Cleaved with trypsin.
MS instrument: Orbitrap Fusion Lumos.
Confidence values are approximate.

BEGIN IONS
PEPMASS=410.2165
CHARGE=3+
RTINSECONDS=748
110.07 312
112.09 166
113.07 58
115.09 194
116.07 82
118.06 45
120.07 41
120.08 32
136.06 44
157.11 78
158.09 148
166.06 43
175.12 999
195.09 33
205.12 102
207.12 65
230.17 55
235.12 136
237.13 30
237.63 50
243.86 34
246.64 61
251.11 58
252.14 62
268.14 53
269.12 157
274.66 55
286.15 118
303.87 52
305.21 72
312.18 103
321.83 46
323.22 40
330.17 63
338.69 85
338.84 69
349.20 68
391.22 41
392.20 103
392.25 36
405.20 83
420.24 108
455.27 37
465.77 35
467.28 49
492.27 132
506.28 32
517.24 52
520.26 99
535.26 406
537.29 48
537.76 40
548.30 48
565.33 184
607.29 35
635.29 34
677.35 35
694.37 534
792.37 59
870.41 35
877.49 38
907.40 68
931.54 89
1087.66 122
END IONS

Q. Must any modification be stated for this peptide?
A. Yes, the peptide has a TMTpro tag on the N-terminus.

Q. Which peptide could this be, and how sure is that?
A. (+304.21)-DDERPHR (high, 99%)

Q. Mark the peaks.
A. 110.07 imm(H), 112.09 imm(R-NH3), 157.11 y1-H2O+, 158.09 y1-NH3+, 175.12 y1+, 205.12 y3++, 207.12 int PH-CO, 235.12 int PH, 268.14 int ER-H2O, 274.66 y4-NH3++, 286.15 int ER, 305.21 intact tag, 312.18 y2+, 338.69 y5-H2O++, 391.22 y3-H2O+, 392.20 y3-NH3+, 392.25 a1+, 405.20 y6++, 420.24 b1+, 520.26 int ERPH, 535.26 b2+, 548.30 y4-NH3+, 565.33 y4+, 677.35 y5-NH3+, 694.37 y5+, 792.37 y6-NH3+

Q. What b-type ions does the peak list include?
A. b1 and b2.

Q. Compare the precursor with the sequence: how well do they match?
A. The deviation from the calculated m/z of 410.2166 is -0.3 ppm.